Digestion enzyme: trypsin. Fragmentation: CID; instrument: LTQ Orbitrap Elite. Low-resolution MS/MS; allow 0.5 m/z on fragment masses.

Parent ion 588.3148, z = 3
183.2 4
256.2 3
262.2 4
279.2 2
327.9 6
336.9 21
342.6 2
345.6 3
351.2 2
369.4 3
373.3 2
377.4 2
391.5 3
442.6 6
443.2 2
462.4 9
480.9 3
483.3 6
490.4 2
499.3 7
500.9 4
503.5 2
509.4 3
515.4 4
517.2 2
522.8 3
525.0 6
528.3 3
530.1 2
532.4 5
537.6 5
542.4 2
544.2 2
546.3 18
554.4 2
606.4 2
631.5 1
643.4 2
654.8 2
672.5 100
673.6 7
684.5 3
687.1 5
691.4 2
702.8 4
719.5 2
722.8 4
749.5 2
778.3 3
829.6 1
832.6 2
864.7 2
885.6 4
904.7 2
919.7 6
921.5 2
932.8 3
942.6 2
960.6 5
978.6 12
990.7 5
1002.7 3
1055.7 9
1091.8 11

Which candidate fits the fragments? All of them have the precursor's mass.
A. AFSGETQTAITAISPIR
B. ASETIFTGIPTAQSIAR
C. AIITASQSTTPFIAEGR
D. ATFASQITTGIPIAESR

D fits best. Per candidate, the matched b and y ions number 0 for A, 2 for B, 0 for C and 14 for D.

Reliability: 0.99
Annotated peaks: 672.5 -> y6+; 336.9 -> y6++; 546.3 -> b11++; 978.6 -> b10+; 1091.8 -> b11+; 462.4 -> y4+; 673.6 -> y6+ isotope; 960.6 -> b10-H2O+; 262.2 -> y2+; 522.8 -> y10++; 480.9 -> b10-H2O++; 719.5 -> b7+; 606.4 -> b6+; 921.5 -> b9+